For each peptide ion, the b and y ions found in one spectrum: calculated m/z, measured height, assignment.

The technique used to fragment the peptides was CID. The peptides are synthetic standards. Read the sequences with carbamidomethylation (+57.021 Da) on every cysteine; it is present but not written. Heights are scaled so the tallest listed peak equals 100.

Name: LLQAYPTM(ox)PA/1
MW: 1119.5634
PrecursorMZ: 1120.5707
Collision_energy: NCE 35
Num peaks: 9
532.244 50 y5
589.334 3 b5
686.387 2 b6
695.307 15 y6
766.344 4 y7
787.435 2 b7
894.403 3 y8
934.470 100 b8
1031.523 7 b9

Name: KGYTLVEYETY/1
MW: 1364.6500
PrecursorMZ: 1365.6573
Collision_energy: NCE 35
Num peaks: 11
450.235 2 b4
563.319 10 b5
662.387 35 b6
791.430 42 b7
916.430 1 y7
954.493 54 b8
1017.478 1 y8
1083.536 100 b9
1180.541 1 y9
1184.583 93 b10
1237.562 5 y10

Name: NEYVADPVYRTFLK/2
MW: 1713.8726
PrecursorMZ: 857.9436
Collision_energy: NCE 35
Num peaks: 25
260.197 1 y2
407.156 25 b3
506.225 10 b4
508.313 1 y4
512.303 4 y8²⁺
577.262 4 b5
654.869 4 y11²⁺
664.414 5 y5
692.289 11 b6
728.349 6 b12²⁺
736.401 14 y12²⁺
784.891 2 b13²⁺
800.922 3 y13²⁺
827.477 5 y6
888.410 1 b8
926.546 1 y7
1023.599 100 y8
1051.473 1 b9
1138.625 14 y9
1207.574 3 b10
1209.663 19 y10
1308.622 9 b11
1455.690 6 b12
1471.794 3 y12
1568.774 7 b13

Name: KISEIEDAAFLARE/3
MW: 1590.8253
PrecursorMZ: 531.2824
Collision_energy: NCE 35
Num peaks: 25
244.645 4 y4²⁺
304.162 17 y2
318.179 23 y5²⁺
353.698 7 y6²⁺
375.199 74 y3
389.216 3 y7²⁺
408.211 3 b7²⁺
443.729 19 b8²⁺
446.730 1 y8²⁺
458.261 4 b4
479.248 32 b9²⁺
488.283 48 y4
511.251 3 y9²⁺
552.782 26 b10²⁺
571.345 6 b5
609.324 43 b11²⁺
635.351 49 y5
644.843 33 b12²⁺
700.388 4 b6
706.388 10 y6
722.893 100 b13²⁺
815.415 3 b7
886.452 9 b8
957.489 16 b9
1104.557 6 b10

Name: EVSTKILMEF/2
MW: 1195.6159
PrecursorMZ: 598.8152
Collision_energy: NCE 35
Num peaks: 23
229.118 5 b2
295.129 16 y2
316.150 2 b3
329.692 4 b6²⁺
386.234 2 b7²⁺
390.720 2 y6²⁺
417.198 5 b4
426.169 24 y3
441.244 4 y7²⁺
451.754 8 b8²⁺
484.760 11 y8²⁺
516.276 100 b9²⁺
534.294 5 y9²⁺
539.253 9 y4
545.293 8 b5
652.337 6 y5
658.377 4 b6
771.461 14 b7
780.432 6 y6
881.480 1 y7
902.502 18 b8
968.512 14 y8
1031.544 25 b9

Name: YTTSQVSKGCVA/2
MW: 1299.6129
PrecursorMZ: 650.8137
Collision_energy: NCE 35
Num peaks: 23
189.123 2 y2
265.118 4 b2
366.166 3 b3
406.175 3 y4
424.718 1 y8²⁺
448.230 1 b8²⁺
476.740 2 b9²⁺
518.758 7 y10²⁺
534.270 12 y5
556.756 23 b10²⁺
569.282 1 y11²⁺
581.257 7 b5
606.290 100 b11²⁺
621.302 25 y6
680.325 14 b6
720.371 13 y7
767.357 5 b7
848.429 4 y8
895.452 14 b8
935.461 8 y9
952.473 3 b9
1036.509 13 y10
1112.504 17 b10

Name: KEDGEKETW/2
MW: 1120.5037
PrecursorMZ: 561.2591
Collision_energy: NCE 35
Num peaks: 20
205.097 36 y1
215.600 8 b4²⁺
258.145 9 b2
306.145 19 y2
344.169 4 b6²⁺
373.172 19 b3
375.177 6 y6²⁺
408.690 8 b7²⁺
430.193 9 b4
432.690 17 y7²⁺
435.187 9 y3
459.214 100 b8²⁺
497.212 17 y8²⁺
687.331 19 b6
692.325 15 y5
749.346 25 y6
816.373 11 b7
864.373 28 y7
917.421 36 b8
993.416 55 y8